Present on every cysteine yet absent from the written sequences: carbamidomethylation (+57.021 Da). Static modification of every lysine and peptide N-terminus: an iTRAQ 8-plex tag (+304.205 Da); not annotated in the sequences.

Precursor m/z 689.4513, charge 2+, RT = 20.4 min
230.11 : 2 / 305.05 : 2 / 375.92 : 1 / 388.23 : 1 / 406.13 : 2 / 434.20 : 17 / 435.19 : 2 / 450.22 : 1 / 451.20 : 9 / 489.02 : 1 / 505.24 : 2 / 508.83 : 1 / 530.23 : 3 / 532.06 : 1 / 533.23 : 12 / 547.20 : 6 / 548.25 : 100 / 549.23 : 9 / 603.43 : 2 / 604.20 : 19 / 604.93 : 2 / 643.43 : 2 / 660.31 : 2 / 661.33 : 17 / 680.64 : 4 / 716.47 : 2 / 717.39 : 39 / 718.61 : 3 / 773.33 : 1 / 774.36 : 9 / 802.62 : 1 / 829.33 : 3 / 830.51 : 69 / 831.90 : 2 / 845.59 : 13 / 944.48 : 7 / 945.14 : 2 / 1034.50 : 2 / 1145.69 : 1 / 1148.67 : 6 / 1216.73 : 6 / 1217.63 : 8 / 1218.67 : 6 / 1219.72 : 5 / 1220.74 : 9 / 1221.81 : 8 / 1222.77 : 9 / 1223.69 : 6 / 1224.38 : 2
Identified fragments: 548.25: y2; 830.51: b5; 717.39: b4; 604.20: b3; 434.20: b1; 661.33: y3; 845.59: y5; 533.23: b2; 549.23: y2 isotope; 451.20: y1; 774.36: y4; 944.48: y6; 530.23: y2-H2O; 643.43: y3-H2O; 505.24: a2; 406.13: a1; 435.19: b1 isotope
Sequence: EVAIIPK
Confidence in the match: 0.99
Mods: only the fixed ones; Chemical formula: C50[13C]14H112N14[15N]2O16; Theoretical neutral mass: 1376.8853 Da; Error: +2.0 ppm; Bonds covered: 6 of 6; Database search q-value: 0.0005; Source protein: Ribosome assembly protein 4 (RSA4, P25382); Organism: Saccharomyces cerevisiae; Precursor neutral mass: 1376.888 Da; Order taken from the database: none

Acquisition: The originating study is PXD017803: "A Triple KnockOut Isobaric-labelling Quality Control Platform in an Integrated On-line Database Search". The sample is from Saccharomyces cerevisiae. Yeast digests labelled with TMTpro following the SL-TMT protocol; analysed on Orbitrap Fusion/Fusion Lumos by real-time search SPS-MS3 or high-resolution MS2. For digestion, trypsin was used. Fragment ions were generated by CID. Low-resolution MS/MS; allow 0.5 m/z on fragment masses.